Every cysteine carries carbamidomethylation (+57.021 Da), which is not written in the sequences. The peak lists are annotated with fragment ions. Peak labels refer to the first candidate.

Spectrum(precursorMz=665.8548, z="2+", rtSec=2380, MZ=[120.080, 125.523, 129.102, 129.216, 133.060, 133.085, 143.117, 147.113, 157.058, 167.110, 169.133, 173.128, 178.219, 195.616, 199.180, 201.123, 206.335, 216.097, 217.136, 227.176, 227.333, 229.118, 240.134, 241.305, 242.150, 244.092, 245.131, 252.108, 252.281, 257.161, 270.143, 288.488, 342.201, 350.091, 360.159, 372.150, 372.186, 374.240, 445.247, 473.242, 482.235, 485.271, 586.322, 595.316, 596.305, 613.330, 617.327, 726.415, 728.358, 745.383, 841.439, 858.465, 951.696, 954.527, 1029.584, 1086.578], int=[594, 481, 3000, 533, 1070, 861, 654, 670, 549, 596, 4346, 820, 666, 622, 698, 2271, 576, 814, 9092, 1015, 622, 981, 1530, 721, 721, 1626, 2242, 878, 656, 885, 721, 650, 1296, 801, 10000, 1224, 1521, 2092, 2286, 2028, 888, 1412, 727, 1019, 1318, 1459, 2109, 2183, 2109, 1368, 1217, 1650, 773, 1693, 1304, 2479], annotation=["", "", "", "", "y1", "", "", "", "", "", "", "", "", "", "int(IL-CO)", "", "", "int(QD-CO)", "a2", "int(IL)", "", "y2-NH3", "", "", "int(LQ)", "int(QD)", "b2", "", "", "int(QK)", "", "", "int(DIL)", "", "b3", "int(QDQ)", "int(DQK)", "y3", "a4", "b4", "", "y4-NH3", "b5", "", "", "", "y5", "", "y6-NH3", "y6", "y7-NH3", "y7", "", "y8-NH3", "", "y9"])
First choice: IMDILQDQKIN - 99%
Formula: C57H99N15O19S
Calculated monoisotopic mass: 1329.6962 Da
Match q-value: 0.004
Protein: Outer membrane transport energization protein ExbD (Fjoh_0492, A5FMP3)
Location: 185-195
Measured neutral mass: 1329.695 Da
Termini: one end was not made by the enzyme

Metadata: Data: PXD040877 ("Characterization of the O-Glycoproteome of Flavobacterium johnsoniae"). Sample source (organism): Flavobacterium johnsoniae UW101. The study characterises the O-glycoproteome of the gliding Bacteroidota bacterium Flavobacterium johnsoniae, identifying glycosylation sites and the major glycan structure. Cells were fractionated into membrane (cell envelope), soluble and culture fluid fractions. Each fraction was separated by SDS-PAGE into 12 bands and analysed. Recorded for this sample: strain: UW101; extract: SDS-PAGE gel bands, trypsin digest. The protease used was trypsin. Tandem mass spectra were obtained on Orbitrap Fusion Lumos.